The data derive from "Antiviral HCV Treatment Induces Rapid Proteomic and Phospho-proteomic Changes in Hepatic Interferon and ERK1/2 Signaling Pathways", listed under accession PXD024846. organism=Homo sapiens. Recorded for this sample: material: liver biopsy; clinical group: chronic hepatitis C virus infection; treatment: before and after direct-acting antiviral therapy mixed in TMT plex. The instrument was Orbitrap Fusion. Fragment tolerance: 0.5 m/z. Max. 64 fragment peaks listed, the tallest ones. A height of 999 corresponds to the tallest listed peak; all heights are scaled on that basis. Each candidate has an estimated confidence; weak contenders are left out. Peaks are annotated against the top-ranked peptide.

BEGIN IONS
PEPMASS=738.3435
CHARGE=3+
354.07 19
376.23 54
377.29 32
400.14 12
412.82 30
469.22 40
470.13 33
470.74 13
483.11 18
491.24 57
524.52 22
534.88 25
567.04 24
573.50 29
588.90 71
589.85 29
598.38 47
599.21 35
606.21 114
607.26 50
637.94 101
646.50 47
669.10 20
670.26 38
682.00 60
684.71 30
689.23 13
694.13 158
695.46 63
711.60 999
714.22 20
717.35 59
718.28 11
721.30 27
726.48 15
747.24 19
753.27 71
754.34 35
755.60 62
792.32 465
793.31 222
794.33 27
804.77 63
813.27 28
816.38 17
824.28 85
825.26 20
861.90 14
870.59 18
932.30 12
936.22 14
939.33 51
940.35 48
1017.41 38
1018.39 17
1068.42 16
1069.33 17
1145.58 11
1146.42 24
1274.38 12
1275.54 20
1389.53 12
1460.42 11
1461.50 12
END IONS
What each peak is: y1 (376.23); y5^2 (412.82); b3-H3PO4 (469.22); y2 (491.24); b10-H3PO4^2 (588.90); y3 (606.21); y3 M+1 (607.26); b10^2 (637.94); b12-H3PO4^2 (682.00); b11^2 (695.46); y10^2 (711.60); b5 (721.30); y4 (753.27); y4 M+1 (754.34); b6 (792.32); b6 M+1 (793.31); y5 (824.28); y5 M+1 (825.26); y6 (939.33); b8 (1017.41); b8 M+1 (1018.39); y7 (1068.42); b11 (1389.53)
Candidate peptides:
1. [+229.1629]-LGS[+79.9663]PGAPQQEDAM[+15.9949]DDK[+229.1629] - 0.99
Elemental formula: C83[13C]8H148N21[15N]2O36PS | Monoisotopic mass: 2212.0125 Da | Share of listed intensity explained: 70% | Backbone bonds with an ion: 10 of 15 | Neutral mass: 2212.009 Da | Stretches of unproven order: L1-G5, P7-Q8